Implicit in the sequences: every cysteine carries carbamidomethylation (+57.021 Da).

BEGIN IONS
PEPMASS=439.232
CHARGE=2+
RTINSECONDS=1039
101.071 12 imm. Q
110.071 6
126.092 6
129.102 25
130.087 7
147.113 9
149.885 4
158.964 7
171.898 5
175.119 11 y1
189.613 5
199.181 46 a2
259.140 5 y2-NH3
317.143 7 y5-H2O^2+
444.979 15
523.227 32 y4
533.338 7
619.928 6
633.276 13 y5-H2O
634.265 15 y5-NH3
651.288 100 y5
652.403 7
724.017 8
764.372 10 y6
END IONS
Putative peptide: IIQSCTR
Confidence: 0.98
Also possible: n/a
PTMs: only the fixed ones; Bonds covered: 4 of 6; Neutral mass: 876.449 Da

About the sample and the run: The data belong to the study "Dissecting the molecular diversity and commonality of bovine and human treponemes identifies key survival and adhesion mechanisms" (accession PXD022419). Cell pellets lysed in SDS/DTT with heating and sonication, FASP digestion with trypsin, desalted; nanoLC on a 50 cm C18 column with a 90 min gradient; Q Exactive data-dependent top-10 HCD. The sample: material: cell pellet. The digestion used trypsin. Instrument used: Q Exactive.